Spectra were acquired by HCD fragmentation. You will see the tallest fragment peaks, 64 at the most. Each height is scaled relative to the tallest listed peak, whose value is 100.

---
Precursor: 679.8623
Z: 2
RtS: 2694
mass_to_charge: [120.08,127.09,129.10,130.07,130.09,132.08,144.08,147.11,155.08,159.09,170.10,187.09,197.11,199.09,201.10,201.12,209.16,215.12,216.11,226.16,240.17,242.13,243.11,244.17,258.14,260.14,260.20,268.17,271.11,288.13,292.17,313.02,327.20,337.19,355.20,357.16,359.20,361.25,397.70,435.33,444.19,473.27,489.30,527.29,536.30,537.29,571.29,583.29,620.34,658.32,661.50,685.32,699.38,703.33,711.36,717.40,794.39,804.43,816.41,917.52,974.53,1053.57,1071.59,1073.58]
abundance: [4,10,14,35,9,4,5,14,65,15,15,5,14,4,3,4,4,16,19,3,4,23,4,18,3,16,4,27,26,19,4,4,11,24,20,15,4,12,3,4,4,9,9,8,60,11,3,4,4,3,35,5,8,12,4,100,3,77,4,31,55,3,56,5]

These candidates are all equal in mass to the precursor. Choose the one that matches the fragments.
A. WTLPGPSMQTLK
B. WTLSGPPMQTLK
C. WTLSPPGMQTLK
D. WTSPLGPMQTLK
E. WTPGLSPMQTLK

WTPGLSPMQTLK, choice E.

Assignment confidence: 99%
Labelled peaks: 127.09 is PG-CO internal | 129.10 is y_1-H2O | 130.09 is y_1-NH3 | 147.11 is y_1 | 155.08 is PG internal | 159.09 is immonium W | 201.12 is LS internal | 258.14 is GLS internal | 260.14 is a_2 | 260.20 is y_2 | 268.17 is PGL internal | 288.13 is b_2 | 355.20 is PGLS internal | 357.16 is PMQ internal | 359.20 is y_6++ | 361.25 is y_3 | 444.19 is SPMQ internal | 489.30 is y_4 | 527.29 is y_10-H2O++ | 536.30 is y_10++ | 571.29 is PMQTL internal | 583.29 is PGLSPM internal | 620.34 is y_5 | 699.38 is y_6-H2O | 717.40 is y_6 | 804.43 is y_7 | 917.52 is y_8 | 974.53 is y_9 | 1053.57 is y_10-H2O | 1071.59 is y_10